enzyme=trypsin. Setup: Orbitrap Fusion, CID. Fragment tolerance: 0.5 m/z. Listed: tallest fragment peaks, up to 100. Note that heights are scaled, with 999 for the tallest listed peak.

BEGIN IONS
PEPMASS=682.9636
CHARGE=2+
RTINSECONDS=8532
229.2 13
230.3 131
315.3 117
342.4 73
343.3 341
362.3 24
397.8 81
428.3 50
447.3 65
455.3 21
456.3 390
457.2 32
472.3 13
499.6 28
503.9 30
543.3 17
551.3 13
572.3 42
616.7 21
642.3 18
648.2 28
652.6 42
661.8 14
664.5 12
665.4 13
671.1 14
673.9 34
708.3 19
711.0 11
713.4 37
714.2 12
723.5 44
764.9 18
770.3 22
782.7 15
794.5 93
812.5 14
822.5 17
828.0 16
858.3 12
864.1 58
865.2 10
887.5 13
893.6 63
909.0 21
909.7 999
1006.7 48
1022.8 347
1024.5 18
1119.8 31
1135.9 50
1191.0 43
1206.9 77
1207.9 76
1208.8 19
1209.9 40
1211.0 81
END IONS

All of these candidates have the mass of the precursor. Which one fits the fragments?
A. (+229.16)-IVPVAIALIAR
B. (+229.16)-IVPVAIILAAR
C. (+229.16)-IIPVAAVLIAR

(C)

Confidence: 99%
What each peak is: 315.3: a1+, 343.3: b1+, 397.8: y8-H2O++ or b6++, 428.3: a2+, 456.3: b2+, 457.2: b2+ M+1, 652.6: b4+, 673.9: parent-H2O++, 713.4: y7+, 723.5: b5+, 794.5: b6+, 893.6: b7+, 909.7: y9+, 1006.7: b8+, 1022.8: y10+, 1119.8: b9+, 1191.0: b10+